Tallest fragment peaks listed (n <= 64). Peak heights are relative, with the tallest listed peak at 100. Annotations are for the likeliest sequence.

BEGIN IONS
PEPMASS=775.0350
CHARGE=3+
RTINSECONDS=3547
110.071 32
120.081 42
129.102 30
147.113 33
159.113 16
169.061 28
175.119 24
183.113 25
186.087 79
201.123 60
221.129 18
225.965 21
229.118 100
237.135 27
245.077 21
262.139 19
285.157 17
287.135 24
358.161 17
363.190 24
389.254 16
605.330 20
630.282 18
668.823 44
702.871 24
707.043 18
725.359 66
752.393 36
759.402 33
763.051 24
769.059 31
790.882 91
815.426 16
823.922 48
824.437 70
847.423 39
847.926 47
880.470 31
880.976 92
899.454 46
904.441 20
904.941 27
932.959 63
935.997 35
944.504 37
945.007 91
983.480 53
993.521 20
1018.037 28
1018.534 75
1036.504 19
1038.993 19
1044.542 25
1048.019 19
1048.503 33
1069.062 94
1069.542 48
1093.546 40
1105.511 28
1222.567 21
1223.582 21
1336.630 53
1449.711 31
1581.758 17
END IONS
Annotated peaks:
175.119	y1
389.254	y3
605.330	y5
752.393	y6
899.454	y7
1036.504	y8
1093.546	y9
1222.567	y10
1336.630	y11
668.823	y11²⁺
1449.711	y12
725.359	y12²⁺
790.882	y13²⁺
847.423	y14²⁺
904.441	y15²⁺
932.959	y16²⁺
983.480	y17²⁺
1048.019	y18²⁺
1105.511	y19²⁺
229.118	b2
358.161	b3
630.282	b6
1038.993	y18-H2O²⁺
201.123	a2
245.077	int(DE)
285.157	int(GNL)
110.071	immonium H
120.081	immonium F
847.926	y14²⁺ M+1
904.941	y15²⁺ M+1
Plausible peptides:
- LDETGNLMINEGHFFSETIR (confidence 0.90)
Mods: none | Precursor error: -5.1 ppm | Backbone bonds with an ion: 17 of 19 | Measured neutral mass: 2322.083 Da

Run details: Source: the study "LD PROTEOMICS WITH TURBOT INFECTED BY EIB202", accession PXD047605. Sampled organism(s): Scophthalmus maximus. Proteins were digested with trypsin. The fragmentation method was HCD, and the measurements were made on Q Exactive HF.